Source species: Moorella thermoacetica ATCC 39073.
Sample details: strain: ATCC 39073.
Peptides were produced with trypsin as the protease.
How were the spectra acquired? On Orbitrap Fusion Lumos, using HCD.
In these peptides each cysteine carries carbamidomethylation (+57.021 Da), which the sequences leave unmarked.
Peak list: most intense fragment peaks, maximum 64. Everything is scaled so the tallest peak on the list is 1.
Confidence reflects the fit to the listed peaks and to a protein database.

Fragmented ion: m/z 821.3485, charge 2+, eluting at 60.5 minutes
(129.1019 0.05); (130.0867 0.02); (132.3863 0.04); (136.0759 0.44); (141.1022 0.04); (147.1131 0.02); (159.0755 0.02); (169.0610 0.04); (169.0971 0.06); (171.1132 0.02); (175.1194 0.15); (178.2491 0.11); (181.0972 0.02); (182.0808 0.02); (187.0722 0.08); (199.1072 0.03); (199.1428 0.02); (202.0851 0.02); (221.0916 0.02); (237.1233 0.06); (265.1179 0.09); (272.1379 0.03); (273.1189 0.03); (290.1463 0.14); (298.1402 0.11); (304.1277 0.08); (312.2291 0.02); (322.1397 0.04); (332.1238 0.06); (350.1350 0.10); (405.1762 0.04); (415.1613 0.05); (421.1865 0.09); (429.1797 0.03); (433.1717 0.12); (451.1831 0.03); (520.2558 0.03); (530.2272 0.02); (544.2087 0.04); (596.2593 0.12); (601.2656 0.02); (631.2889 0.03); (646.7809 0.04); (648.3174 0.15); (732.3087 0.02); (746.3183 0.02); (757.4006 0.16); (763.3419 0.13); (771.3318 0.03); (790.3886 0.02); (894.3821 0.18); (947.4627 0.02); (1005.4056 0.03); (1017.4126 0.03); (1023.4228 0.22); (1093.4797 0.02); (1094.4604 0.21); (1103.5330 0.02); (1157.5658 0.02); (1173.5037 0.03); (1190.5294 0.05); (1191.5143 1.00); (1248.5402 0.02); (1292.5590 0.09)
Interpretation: EGYTPAEMDQVMN(deam)R [0.99]
PTMs: deamidation on N13
Molecular formula: C67H104N18O26S2
Mass error: +0.8 ppm
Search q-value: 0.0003
Explained peaks: y1 = 175.1194, y2 = 290.1463, y3 = 421.1865, y4 = 520.2558, y5 = 648.3174, y6 = 763.3419, y7 = 894.3821, y8 = 1023.4228, y9 = 1094.4604, y10 = 1191.5143, y10++ = 596.2593, y11 = 1292.5590, y11++ = 646.7809, b2 = 187.0722, b3 = 350.1350, b4 = 451.1831, y2-H2O = 272.1379, y2-NH3 = 273.1189, y5-NH3 = 631.2889, y6-NH3 = 746.3183, y8-H2O = 1005.4056, y10-H2O = 1173.5037, b2-H2O = 169.0610, b3-H2O = 332.1238, b4-H2O = 433.1717, b5-H2O = 530.2272, b6-H2O = 601.2656, a2 = 159.0755, a3 = 322.1397, int PA-CO = 141.1022, int PA = 169.0971, int TP-CO = 171.1132, int TP-H2O = 181.0972, int TP = 199.1072, int GY = 221.0916, int YT-CO = 237.1233, int YT = 265.1179, int PAE = 298.1402, int PAEM = 429.1797, int PAEMD = 544.2087, Y immonium = 136.0759